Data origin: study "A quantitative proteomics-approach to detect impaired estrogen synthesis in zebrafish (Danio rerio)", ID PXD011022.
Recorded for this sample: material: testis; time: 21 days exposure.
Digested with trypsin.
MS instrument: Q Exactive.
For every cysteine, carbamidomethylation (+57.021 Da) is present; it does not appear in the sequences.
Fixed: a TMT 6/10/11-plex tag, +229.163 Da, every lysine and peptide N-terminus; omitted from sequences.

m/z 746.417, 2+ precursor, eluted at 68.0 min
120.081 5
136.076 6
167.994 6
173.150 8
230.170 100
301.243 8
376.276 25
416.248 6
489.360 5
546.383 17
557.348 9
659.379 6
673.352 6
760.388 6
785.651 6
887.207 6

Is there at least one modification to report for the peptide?
No.

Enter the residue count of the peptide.
9 residues.

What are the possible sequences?
- WAADSWGLK	secure, 99%

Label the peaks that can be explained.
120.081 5 unknown
136.076 6 unknown
167.994 6 unknown
173.150 8 unknown
230.170 100 whole tag
301.243 8 unknown
376.276 25 y(1)
416.248 6 b(1)
489.360 5 y(2)
546.383 17 y(3)
557.348 9 unknown
659.379 6 unknown
673.352 6 b(4)
760.388 6 b(5)
785.651 6 unknown
887.207 6 unknown

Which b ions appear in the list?
b1, b4 and b5.

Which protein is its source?
Calmegin (clgn, Q08BY9), residues 451 to 459.

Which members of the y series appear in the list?
y1, y2 and y3.

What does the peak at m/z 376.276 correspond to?
The m/z 376.276 peak is y(1), meaning the last residue (K), charge 1+.